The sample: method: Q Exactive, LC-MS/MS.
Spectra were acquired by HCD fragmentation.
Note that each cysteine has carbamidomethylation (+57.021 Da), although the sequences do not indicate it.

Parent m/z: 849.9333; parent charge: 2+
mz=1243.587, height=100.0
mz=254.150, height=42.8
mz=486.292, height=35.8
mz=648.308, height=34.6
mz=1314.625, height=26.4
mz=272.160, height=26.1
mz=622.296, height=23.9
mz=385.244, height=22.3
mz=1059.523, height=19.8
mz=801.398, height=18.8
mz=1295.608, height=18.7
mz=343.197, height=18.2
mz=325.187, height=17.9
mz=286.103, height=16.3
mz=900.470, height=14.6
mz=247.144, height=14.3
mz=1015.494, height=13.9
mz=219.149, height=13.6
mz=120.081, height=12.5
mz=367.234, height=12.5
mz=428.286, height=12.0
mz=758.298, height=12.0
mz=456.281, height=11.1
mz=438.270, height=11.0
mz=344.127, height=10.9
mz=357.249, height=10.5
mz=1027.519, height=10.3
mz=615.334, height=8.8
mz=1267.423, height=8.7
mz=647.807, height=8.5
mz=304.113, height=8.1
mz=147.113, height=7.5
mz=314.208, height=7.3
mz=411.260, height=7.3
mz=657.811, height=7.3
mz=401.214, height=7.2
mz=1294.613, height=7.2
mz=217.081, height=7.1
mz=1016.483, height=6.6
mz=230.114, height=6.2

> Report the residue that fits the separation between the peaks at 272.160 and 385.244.
Difference 113.084, in line with leucine or isoleucine (L/I) (residue mass 113.084).

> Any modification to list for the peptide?
No, none to report.

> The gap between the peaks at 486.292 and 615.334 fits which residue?
The gap equals 129.042 and corresponds to glutamate (E), which has a residue mass of 129.043.

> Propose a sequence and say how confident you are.
1) ASLLAPMDVGEEPLEK | confident, 99%

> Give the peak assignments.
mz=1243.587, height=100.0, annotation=y11
mz=254.150, height=42.8, annotation=b3-H2O
mz=486.292, height=35.8, annotation=y4
mz=648.308, height=34.6, annotation=none
mz=1314.625, height=26.4, annotation=y12
mz=272.160, height=26.1, annotation=b3
mz=622.296, height=23.9, annotation=y11^2
mz=385.244, height=22.3, annotation=b4
mz=1059.523, height=19.8, annotation=none
mz=801.398, height=18.8, annotation=y7
mz=1295.608, height=18.7, annotation=none
mz=343.197, height=18.2, annotation=none
mz=325.187, height=17.9, annotation=none
mz=286.103, height=16.3, annotation=none
mz=900.470, height=14.6, annotation=y8
mz=247.144, height=14.3, annotation=none
mz=1015.494, height=13.9, annotation=y9
mz=219.149, height=13.6, annotation=none
mz=120.081, height=12.5, annotation=none
mz=367.234, height=12.5, annotation=b4-H2O
mz=428.286, height=12.0, annotation=a5
mz=758.298, height=12.0, annotation=none
mz=456.281, height=11.1, annotation=b5
mz=438.270, height=11.0, annotation=b5-H2O
mz=344.127, height=10.9, annotation=internal-PMD
mz=357.249, height=10.5, annotation=a4
mz=1027.519, height=10.3, annotation=none
mz=615.334, height=8.8, annotation=y5
mz=1267.423, height=8.7, annotation=none
mz=647.807, height=8.5, annotation=none
mz=304.113, height=8.1, annotation=none
mz=147.113, height=7.5, annotation=y1
mz=314.208, height=7.3, annotation=internal-SLL
mz=411.260, height=7.3, annotation=none
mz=657.811, height=7.3, annotation=y12^2
mz=401.214, height=7.2, annotation=none
mz=1294.613, height=7.2, annotation=none
mz=217.081, height=7.1, annotation=none
mz=1016.483, height=6.6, annotation=none
mz=230.114, height=6.2, annotation=none

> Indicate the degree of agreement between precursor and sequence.
Calculated m/z: 849.9346; error: -1.5 ppm.